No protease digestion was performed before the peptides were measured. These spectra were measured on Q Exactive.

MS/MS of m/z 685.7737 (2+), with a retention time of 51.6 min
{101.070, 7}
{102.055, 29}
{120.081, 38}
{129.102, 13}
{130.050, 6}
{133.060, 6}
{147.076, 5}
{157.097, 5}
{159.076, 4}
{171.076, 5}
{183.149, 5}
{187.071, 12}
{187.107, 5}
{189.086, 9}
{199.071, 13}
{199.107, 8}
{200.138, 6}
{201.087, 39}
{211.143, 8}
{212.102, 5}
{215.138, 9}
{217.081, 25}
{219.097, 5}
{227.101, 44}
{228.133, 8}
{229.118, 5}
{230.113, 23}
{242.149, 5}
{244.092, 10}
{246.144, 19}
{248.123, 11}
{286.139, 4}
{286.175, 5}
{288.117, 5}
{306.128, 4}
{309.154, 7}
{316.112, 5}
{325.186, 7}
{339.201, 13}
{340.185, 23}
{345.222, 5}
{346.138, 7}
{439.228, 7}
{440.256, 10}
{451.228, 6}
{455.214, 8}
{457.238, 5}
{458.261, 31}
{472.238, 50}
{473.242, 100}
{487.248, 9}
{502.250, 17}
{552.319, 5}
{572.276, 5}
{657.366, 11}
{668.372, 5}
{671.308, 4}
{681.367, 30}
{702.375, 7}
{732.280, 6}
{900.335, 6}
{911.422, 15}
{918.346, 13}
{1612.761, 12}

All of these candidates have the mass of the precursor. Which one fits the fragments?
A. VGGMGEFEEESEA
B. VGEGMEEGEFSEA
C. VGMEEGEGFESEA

VGEGMEEGEFSEA, labeled B. Matches among the b and y ions: 3 for A, 6 for B and 4 for C.

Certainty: 0.99
Assigned peaks: 219.097 = y2; 306.128 = y3; 157.097 = b2; 286.139 = b3; 732.280 = b7; 918.346 = b9; 201.087 = y2-H2O; 288.117 = y3-H2O; 900.335 = b9-H2O; 129.102 = a2; 102.055 = immonium E; 120.081 = immonium F